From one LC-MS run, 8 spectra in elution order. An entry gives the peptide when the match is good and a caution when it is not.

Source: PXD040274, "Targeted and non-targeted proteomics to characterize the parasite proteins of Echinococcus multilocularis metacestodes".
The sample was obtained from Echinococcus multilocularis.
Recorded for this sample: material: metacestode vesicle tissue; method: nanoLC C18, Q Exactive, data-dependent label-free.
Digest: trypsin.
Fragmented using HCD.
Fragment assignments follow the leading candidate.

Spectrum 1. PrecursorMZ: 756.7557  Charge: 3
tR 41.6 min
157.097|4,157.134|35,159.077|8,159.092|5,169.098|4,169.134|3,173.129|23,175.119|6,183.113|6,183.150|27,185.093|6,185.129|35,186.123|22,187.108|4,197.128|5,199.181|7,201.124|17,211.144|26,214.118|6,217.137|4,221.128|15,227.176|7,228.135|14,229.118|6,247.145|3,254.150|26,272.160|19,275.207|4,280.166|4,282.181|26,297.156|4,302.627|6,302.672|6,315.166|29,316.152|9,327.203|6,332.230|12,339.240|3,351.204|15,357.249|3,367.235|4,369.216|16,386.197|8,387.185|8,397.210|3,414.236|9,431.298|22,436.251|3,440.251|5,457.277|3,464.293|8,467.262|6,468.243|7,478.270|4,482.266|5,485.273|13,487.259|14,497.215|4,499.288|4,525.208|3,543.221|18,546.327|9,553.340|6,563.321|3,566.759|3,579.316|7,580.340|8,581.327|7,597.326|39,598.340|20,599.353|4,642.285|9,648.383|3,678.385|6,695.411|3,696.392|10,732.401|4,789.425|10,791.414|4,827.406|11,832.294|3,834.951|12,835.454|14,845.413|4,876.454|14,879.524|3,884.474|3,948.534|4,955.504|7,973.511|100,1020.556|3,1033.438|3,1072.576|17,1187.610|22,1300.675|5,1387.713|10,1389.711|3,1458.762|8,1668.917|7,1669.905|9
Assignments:
275.207: y2 +KK
332.230: y3 +G
431.298: y4 +V
546.327: y5 +D
732.401: y6 +W
789.425: y7 +G
876.454: y8 +S
973.511: y9 +P
487.259: y9²⁺
1072.576: y10 +V
1187.610: y11 +D
1300.675: y12 +I
1387.713: y13 +S
1458.762: y14 +A
1668.917: y16 +PL
834.951: y16²⁺
884.474: y17²⁺ +V
185.129: b2 +IA
272.160: b3 +S
499.288: b5 +LN
695.411: b7 +VP
879.524: b9 +LA
955.504: y9-H2O
254.150: b3-H2O
367.235: b4-H2O
482.266: b5-NH3
580.340: b6-H2O
581.327: b6-NH3
678.385: b7-NH3
948.534: b10-H2O
157.134: a2
157.097: internal VG
159.077: internal AS
169.134: internal VP-CO
173.129: internal SL-CO
183.113: internal SL-H2O
183.150: internal PL-CO
185.093: internal PS
186.123: internal GK
197.128: internal VP
201.124: internal SL
211.144: internal PL
214.118: internal NV
228.135: internal LN
229.118: internal ID
282.181: internal PLA
297.156: internal SLN-H2O
315.166: internal SLN
316.152: internal SID
327.203: internal LNV
369.216: internal PLAS
387.185: internal ASID
414.236: internal SLNV
543.221: internal PSGWD
597.326: internal PLASID
642.285: internal PSGWDV
159.092: immonium W
835.454: y16²⁺ M+1
Matches:
* IASLNVPLASIDVPSGWDVGKK picked at isotope +2 (confidence 0.99)
Mods: none; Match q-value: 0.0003

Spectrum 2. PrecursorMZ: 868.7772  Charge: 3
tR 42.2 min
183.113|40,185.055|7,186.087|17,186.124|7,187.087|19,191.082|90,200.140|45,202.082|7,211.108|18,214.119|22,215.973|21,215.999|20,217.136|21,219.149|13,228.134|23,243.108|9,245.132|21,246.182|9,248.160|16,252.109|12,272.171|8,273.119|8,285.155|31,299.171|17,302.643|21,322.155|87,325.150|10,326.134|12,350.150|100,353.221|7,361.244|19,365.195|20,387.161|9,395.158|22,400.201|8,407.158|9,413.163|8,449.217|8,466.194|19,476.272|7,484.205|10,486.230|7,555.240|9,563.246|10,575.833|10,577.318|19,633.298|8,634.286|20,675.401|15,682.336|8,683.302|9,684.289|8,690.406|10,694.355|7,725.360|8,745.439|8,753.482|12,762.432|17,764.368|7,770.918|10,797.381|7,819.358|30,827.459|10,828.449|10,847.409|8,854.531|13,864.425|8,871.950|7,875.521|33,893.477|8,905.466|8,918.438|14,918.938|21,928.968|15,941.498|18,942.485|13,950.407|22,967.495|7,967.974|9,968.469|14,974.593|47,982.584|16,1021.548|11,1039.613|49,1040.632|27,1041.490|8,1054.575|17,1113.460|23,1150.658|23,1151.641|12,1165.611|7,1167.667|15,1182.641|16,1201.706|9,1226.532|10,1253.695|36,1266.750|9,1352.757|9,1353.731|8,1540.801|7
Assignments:
248.160: y2 +TK
361.244: y3 +L
476.272: y4 +D
577.318: y5 +T
690.406: y6 +L
827.459: y7 +H
941.498: y8 +N
1054.575: y9 +L
1182.641: y10 +Q
1253.695: y11 +A
1352.757: y12 +V
770.918: y14²⁺ +ST
828.449: y15²⁺ +D
871.950: y16²⁺ +S
928.968: y17²⁺ +N
350.150: b2 +YW
449.217: b3 +V
634.286: b5 +NA
1165.611: y10-NH3
322.155: a2
285.155: internal VNA
299.171: internal NAL
Matches:
* YWVNALNSDSTVAQLNHLTDLTK picked at isotope +1 (confidence 0.99)
Mods: none; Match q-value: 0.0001

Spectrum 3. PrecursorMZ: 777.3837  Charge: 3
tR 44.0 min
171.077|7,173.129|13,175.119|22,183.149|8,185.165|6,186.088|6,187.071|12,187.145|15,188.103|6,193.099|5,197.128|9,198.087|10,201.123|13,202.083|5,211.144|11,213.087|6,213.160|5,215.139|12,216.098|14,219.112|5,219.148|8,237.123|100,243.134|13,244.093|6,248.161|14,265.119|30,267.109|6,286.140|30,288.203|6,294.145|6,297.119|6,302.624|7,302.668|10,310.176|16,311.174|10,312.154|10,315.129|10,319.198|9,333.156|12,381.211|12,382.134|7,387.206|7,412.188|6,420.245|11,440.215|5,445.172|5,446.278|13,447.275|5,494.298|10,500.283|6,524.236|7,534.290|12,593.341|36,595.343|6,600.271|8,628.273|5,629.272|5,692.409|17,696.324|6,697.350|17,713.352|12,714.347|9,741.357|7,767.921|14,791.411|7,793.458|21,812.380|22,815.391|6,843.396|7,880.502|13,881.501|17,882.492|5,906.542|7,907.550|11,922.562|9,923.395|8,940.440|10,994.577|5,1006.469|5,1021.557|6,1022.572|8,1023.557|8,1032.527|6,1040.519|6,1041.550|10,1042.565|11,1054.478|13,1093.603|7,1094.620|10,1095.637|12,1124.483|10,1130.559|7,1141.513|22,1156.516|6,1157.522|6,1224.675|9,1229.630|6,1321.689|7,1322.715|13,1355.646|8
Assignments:
248.161: y2 +TK
319.198: y3 +A
420.245: y4 +T
534.290: y5 +N
697.350: y6 +Y
812.380: y7 +D
940.440: y8 +Q
1054.478: y9 +N
1141.513: y10 +S
1355.646: y12 +TL
187.071: b2 +AD
286.140: b3 +V
713.352: b7
1124.483: y10-NH3
381.211: b4-H2O
696.324: b7-NH3
843.396: b8-NH3
297.119: internal ENA-H2O
315.129: internal ENA
333.156: internal NAF
445.172: internal SNQD
Matches:
* ADVLENAFLTLSNQDYNTATK picked at isotope +2 (confidence 0.98)
Mods: none; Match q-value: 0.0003

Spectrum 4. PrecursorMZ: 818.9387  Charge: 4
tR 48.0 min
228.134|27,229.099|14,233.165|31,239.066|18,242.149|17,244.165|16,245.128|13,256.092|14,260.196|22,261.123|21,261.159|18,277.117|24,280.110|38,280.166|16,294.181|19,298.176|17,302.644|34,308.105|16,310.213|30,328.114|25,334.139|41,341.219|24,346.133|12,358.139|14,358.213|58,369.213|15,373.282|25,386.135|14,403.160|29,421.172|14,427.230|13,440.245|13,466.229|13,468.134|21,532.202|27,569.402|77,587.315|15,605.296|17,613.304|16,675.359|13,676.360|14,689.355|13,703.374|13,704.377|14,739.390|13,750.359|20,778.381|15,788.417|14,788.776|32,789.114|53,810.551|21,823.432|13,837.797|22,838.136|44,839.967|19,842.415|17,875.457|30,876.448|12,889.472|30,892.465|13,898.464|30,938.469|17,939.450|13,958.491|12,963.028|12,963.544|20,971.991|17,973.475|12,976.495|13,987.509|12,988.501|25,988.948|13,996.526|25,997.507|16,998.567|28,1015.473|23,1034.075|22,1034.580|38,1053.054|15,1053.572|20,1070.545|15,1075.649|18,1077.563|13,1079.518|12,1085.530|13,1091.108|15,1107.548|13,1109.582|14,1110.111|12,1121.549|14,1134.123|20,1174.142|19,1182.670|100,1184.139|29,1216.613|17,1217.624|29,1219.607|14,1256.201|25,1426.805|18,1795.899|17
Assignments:
260.196: y2 +LK
373.282: y3 +L
569.402: y5 +PV
810.551: y8 +GAL
1075.649: y10 +HQ
839.967: y15²⁺
963.028: y17²⁺ +FV
998.567: y18²⁺ +A
1034.075: y19²⁺ +A
1134.123: y21²⁺ +SL
1182.670: y22²⁺ +P
788.776: y22³⁺
1256.201: y23²⁺ +F
837.797: y23³⁺
334.139: b3 +GFE
421.172: b4 +S
778.381: b21³⁺
1174.142: y22-NH3²⁺
403.160: b4-H2O
532.202: b5-H2O
242.149: internal GAL
280.166: internal PSL-H2O
298.176: internal PSL
310.213: internal LPV
358.213: internal PIF
369.213: internal PSLA
587.315: internal PSLAAF
789.114: y22³⁺ M+1
838.136: y23³⁺ M+1
1034.580: y19²⁺ M+1
Matches:
* GFESEPIFPSLAAFVHDHTIHQGALPVLLK picked at isotope +2 (confidence 0.99)
Mods: none; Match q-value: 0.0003

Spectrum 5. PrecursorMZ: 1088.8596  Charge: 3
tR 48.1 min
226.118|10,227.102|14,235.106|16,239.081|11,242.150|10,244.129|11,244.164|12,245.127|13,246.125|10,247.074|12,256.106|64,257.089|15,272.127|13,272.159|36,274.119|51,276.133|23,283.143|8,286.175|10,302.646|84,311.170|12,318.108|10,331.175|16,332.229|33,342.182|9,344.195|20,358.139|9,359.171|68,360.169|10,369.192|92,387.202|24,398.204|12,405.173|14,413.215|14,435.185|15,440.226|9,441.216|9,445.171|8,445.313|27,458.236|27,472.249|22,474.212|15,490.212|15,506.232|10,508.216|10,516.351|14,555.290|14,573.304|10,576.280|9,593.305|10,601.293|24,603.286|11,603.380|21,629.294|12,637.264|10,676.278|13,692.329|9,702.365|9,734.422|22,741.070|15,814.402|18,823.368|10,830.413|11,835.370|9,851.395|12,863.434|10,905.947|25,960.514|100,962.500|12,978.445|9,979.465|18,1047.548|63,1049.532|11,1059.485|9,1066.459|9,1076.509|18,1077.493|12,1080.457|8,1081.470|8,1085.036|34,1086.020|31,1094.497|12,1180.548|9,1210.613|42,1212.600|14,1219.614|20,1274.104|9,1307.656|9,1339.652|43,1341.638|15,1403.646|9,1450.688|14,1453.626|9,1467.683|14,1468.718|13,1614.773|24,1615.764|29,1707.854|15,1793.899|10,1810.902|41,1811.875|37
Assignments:
332.229: y3 +GKK
445.313: y4 +L
516.351: y5 +A
603.380: y6 +S
734.422: y7 +M
960.514: y9 +PE
1047.548: y10 +S
1210.613: y11 +Y
1339.652: y12 +E
1614.773: y14 +FQ
1810.902: y16 +PV
905.947: y16²⁺
1085.036: y19²⁺ +PNF
274.119: b2 +WS
387.202: b3 +L
458.236: b4 +A
1094.497: b10
472.249: y9-NH3²⁺
1450.688: y13-NH3
256.106: b2-H2O
369.192: b3-H2O
440.226: b4-H2O
603.286: b5-H2O
246.125: a2
227.102: internal PE
235.106: internal AY
242.150: internal ALG
245.127: internal FP
247.074: internal DM
272.159: internal SLA
276.133: internal FQ
344.195: internal FPV
359.171: internal PNF
405.173: internal FQE
435.185: internal YGVD
445.171: internal SPEM
555.290: internal PNFPV
601.293: internal PVFQE
629.294: internal PEMSAL
702.365: internal PNFPVF
1615.764: y14 M+1
Matches:
* WSLAYGVDMAPNFPVFQEYSPEMSALGKK picked at isotope +2 (confidence 0.99)
Mods: none; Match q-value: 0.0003

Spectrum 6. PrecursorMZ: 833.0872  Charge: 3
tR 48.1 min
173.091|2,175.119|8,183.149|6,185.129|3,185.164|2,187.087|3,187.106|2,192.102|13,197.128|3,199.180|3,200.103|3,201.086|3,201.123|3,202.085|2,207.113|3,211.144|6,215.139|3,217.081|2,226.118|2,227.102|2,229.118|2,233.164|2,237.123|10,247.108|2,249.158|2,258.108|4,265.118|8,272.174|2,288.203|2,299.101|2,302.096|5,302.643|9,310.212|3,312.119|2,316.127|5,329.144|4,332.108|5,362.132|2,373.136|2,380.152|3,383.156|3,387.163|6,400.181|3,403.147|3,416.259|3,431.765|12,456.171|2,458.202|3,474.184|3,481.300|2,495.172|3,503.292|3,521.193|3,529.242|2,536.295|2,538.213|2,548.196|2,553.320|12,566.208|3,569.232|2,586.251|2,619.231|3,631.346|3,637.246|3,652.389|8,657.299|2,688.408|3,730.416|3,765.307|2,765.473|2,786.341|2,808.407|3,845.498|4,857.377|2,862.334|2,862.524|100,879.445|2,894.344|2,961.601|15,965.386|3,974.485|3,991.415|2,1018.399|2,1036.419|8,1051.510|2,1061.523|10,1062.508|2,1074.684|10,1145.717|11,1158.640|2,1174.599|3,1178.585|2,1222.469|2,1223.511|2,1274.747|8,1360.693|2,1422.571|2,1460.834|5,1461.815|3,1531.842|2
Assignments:
175.119: y1 +R
288.203: y2 +L
416.259: y3 +Q
553.320: y4 +H
652.389: y5 +V
765.473: y6 +L
862.524: y7 +P
431.765: y7²⁺
961.601: y8 +V
481.300: y8²⁺
1074.684: y9 +L
1145.717: y10 +A
1274.747: y11 +E
1460.834: y12 +W
265.118: b2 +YT
495.172: b4 +DD
566.208: b5 +A
637.246: b6 +A
765.307: b7 +Q
894.344: b8 +E
965.386: b9 +A
1036.419: b10 +A
1422.571: b13 +WEA
536.295: y4-NH3
845.498: y7-NH3
247.108: b2-H2O
362.132: b3-H2O
548.196: b5-H2O
619.231: b6-H2O
237.123: a2
538.213: a5
173.091: internal EA-CO
183.149: internal PL-CO
185.129: internal AL
197.128: internal VP
200.103: internal AQ
201.086: internal EA
211.144: internal PL
217.081: internal TD
258.108: internal QE
302.096: internal DDA
310.212: internal LVP
316.127: internal WE
329.144: internal AQE
332.108: internal TDD
373.136: internal DDAA
387.163: internal AWE
400.181: internal AAQE
403.147: internal TDDA
458.202: internal EAAW
688.408: internal PLVHQL
Matches:
* YTDDAAQEAAWEALVPLVHQLR picked at isotope +1 (confidence 0.99)
Mods: none; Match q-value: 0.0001

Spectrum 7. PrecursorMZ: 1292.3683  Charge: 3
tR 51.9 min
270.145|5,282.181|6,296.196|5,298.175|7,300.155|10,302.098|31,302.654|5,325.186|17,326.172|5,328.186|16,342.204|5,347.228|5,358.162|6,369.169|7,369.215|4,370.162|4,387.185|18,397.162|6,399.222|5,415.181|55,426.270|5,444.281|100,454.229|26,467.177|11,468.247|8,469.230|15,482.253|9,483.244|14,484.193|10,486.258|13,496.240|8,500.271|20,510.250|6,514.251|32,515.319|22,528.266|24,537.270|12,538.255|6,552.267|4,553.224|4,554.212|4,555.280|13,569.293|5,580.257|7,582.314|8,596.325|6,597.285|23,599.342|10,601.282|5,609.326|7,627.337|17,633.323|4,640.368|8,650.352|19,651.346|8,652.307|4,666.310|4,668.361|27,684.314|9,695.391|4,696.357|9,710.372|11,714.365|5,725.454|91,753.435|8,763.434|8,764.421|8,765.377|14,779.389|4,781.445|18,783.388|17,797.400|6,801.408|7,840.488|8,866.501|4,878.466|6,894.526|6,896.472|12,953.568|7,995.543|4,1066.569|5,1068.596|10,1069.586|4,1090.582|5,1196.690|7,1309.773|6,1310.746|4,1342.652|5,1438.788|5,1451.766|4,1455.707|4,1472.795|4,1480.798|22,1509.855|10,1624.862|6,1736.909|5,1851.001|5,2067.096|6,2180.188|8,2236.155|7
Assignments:
347.228: y3 +LSK
444.281: y4 +P
515.319: y5 +A
725.454: y7 +PL
840.488: y8 +D
953.568: y9 +L
1068.596: y10 +D
1196.690: y11 +K
1309.773: y12 +L
1509.855: y14 +AE
1851.001: y17 +NNI
2067.096: y19 +TD
2180.188: y20 +L
1090.582: y20²⁺
1480.798: y27²⁺
300.155: b3 +IGE
415.181: b4 +D
528.266: b5 +L
627.337: b6 +V
714.365: b7 +S
801.408: b8 +S
426.270: y4-H2O
510.250: b5-H2O
609.326: b6-H2O
696.357: b7-H2O
783.388: b8-H2O
896.472: b9-H2O
387.185: a4
500.271: a5
599.342: a6
282.181: internal PLA
298.175: internal SIP
302.098: internal GED
325.186: internal IPN
326.172: internal LDP
328.186: internal DLV
358.162: internal EDL
369.215: internal APLS
454.229: internal PNLE
486.258: internal ELKD
555.280: internal PNLET
668.361: internal PNLETL
Matches:
* IGEDLVSSIPNLETLILTDNNIAELKDLDPLAPLSK picked at isotope +1 (confidence 0.90)
* IGEDLVSSIPN[Deamidated]LETLILTDNNIAELKDLDPLAPLSK (confidence 0.10)
Deamidation and a 13C precursor both add about 1 Da.
Mods: none; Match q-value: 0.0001

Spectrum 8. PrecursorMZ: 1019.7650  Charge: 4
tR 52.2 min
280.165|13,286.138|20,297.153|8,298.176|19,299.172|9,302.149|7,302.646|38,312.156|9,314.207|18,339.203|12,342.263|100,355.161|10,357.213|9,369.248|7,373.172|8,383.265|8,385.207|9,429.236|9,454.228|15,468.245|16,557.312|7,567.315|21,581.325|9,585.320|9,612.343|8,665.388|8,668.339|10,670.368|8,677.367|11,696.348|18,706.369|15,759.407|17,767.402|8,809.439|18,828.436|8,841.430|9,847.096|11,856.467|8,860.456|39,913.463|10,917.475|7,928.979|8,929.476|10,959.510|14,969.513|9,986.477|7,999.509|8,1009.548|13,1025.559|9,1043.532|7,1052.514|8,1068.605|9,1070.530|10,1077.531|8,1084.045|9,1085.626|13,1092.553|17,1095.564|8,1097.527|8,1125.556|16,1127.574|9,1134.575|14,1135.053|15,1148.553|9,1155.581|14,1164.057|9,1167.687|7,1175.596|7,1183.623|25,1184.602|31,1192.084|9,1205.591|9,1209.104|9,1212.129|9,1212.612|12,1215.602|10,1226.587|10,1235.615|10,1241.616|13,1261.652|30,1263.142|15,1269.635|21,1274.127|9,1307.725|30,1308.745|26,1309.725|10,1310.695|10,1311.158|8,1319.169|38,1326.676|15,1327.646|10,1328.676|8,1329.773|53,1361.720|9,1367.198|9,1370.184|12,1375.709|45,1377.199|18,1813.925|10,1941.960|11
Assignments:
759.407: y7
860.456: y8 +T
959.510: y9 +V
928.979: y17²⁺
1209.104: y22²⁺
670.368: b6
1025.559: b9 +NQL
767.402: b7-NH3
1155.581: b10-NH3
1269.635: b11-H2O
1226.587: b21-NH3²⁺
1941.960: b35-H2O²⁺
929.476: y17²⁺ M+1
Matches:
* GKLEELNQLFDEIEGFENLLHDAVSFQVTGANKVDR picked at isotope +1 (confidence 0.35)
* GKLEELNQLFDEIEGFEN[Deamidated]LLHDAVSFQVTGANKVDR (confidence 0.10)
* GKLEELNQLFDEIEGFENLLHDAVSFQ[Deamidated]VTGANKVDR (confidence 0.05)
* anything else (confidence 0.50)